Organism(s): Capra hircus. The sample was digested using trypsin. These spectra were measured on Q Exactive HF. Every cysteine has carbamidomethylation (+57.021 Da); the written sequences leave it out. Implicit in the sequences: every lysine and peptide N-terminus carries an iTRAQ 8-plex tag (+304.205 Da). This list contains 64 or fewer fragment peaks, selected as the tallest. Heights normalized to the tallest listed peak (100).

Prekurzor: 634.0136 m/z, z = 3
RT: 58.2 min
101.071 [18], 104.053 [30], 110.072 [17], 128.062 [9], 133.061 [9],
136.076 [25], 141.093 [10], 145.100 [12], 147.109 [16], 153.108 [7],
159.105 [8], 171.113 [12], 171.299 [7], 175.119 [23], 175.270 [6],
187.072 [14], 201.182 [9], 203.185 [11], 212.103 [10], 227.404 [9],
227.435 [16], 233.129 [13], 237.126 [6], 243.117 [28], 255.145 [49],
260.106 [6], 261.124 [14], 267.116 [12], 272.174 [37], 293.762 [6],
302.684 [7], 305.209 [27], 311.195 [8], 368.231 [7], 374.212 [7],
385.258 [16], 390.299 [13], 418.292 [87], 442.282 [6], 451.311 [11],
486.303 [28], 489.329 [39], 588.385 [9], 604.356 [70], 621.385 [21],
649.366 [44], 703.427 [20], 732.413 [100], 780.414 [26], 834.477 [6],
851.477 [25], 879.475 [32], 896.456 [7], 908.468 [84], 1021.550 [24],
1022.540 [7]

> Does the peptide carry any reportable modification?
No modifications to list.

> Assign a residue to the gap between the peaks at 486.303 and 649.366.
The step is 163.063; tyrosine (Y) has residue mass 163.063 and matches it.

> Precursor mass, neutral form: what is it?
In daltons, 1899.019, from (m/z − 1.00728) × 3.

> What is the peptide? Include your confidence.
1. IADQFLGAMYTLPR - 0.99

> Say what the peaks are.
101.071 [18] Imm-Q, 104.053 [30] Imm-M, 110.072 [17] unassigned, 128.062 [9] unassigned, 133.061 [9] unassigned,
136.076 [25] Imm-Y, 141.093 [10] unassigned, 145.100 [12] unassigned, 147.109 [16] unassigned, 153.108 [7] unassigned,
159.105 [8] unassigned, 171.113 [12] int LG, 171.299 [7] unassigned, 175.119 [23] y1, 175.270 [6] unassigned,
187.072 [14] int AD, 201.182 [9] unassigned, 203.185 [11] unassigned, 212.103 [10] unassigned, 227.404 [9] unassigned,
227.435 [16] unassigned, 233.129 [13] unassigned, 237.126 [6] unassigned, 243.117 [28] unassigned, 255.145 [49] y2-NH3,
260.106 [6] int GAM, 261.124 [14] unassigned, 267.116 [12] unassigned, 272.174 [37] y2, 293.762 [6] unassigned,
302.684 [7] unassigned, 305.209 [27] unassigned, 311.195 [8] unassigned, 368.231 [7] y3-NH3, 374.212 [7] unassigned,
385.258 [16] y3, 390.299 [13] a1, 418.292 [87] b1, 442.282 [6] unassigned, 451.311 [11] unassigned,
486.303 [28] y4, 489.329 [39] b2, 588.385 [9] unassigned, 604.356 [70] b3, 621.385 [21] unassigned,
649.366 [44] y5, 703.427 [20] unassigned, 732.413 [100] b4, 780.414 [26] y6, 834.477 [6] unassigned,
851.477 [25] unassigned, 879.475 [32] b5, 896.456 [7] unassigned, 908.468 [84] y8, 1021.550 [24] y9,
1022.540 [7] unassigned

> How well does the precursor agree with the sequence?
The error is -2.2 ppm relative to the theoretical m/z of 634.0150.